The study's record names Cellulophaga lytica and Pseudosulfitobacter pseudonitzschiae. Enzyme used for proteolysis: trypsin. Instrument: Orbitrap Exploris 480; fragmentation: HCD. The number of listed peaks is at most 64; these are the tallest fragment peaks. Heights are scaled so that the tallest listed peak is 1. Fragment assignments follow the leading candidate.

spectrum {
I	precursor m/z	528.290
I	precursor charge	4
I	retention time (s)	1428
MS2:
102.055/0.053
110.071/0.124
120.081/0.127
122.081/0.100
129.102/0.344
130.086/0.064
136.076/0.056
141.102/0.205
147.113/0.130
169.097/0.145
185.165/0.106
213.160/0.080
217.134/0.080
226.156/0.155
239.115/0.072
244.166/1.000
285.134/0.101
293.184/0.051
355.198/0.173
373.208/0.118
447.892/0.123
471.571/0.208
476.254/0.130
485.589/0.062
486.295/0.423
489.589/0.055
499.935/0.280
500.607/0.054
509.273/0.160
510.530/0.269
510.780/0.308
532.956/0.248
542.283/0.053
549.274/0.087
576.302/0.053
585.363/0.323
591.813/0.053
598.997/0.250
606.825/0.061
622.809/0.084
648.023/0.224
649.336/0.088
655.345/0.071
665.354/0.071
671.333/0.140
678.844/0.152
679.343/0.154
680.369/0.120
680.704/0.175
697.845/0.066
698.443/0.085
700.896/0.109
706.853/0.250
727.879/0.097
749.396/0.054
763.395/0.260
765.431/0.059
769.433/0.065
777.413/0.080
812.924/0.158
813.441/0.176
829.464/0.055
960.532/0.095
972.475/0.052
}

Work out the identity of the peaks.
147.113 y1; 244.166 y2; 373.208 y3; 486.295 y4; 585.363 y5; 293.184 y5^2+; 698.443 y6; 960.532 y8; 700.896 y12^2+; 829.464 y14^2+; 598.997 y15^3+; 648.023 y16^3+; 680.369 y17^3+; 510.530 y17^4+; 169.097 b2; 649.336 b11^2+; 706.853 b12^2+; 471.571 b12^3+; 763.395 b13^2+; 509.273 b13^3+; 812.924 b14^2+; 542.283 b14^3+; 655.345 b17^3+; 129.102 y1-H2O; 130.086 y1-NH3; 226.156 y2-H2O; 355.198 y3-H2O; 697.845 b12-H2O^2+; 141.102 a2; 185.165 internal IV-CO; 213.160 internal IV; 285.134 internal FH; 102.055 E immonium; 110.071 H immonium; 120.081 F immonium; 510.780 y17^4+ 13C; 680.704 y17^3+ 13C

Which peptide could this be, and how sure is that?
1. APFHEKPNTKFDIVIEPK (secure)